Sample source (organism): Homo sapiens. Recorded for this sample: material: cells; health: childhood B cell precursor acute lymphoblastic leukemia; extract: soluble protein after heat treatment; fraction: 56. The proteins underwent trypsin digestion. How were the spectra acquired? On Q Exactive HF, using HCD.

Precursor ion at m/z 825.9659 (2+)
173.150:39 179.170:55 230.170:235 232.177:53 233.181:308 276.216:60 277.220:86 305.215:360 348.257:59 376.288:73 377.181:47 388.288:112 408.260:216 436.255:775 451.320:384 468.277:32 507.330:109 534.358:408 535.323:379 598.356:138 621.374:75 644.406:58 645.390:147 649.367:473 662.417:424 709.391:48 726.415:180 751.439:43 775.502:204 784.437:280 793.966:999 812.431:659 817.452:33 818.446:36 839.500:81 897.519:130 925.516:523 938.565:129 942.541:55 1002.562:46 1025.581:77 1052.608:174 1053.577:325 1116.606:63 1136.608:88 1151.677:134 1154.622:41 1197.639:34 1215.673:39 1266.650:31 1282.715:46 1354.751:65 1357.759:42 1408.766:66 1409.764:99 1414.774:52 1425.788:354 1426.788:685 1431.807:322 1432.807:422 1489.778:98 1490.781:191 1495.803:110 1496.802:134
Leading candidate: [+304.2071]-MVNYIQM[+15.9949]K[+304.2071], 99%
Calculated monoisotopic mass: 1649.9130 Da
Explained intensity: 65%
Bond coverage: 7 of 7
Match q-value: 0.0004
Organism: Homo sapiens
Observed mass: 1649.917 Da
Assignments: 793.966 = precursor-64^2 | 436.255 = b1 | 812.431 = b4 | 925.516 = b5 | 649.367 = b3 | 662.417 = y3-64 | 534.358 = y2-64 | 451.320 = y1 | 535.323 = b2 | 305.215 = intact tag | 1053.577 = b6 | 784.437 = a4 | 408.260 = a1 | 775.502 = y4-64 | 726.415 = y3 | 1052.608 = y6-64 | 598.356 = y2 | 1151.677 = y7-64 | 897.519 = a5 | 938.565 = y5-64 | 507.330 = a2 | 1136.608 = b7-64 | 839.500 = y4 | 1025.581 = a6 | 621.374 = a3 | 1116.606 = y6 | 709.391 = y3-17 | 377.181 = int. VNY | 1002.562 = y5 | 1215.673 = y7 | 817.452 = precursor-17^2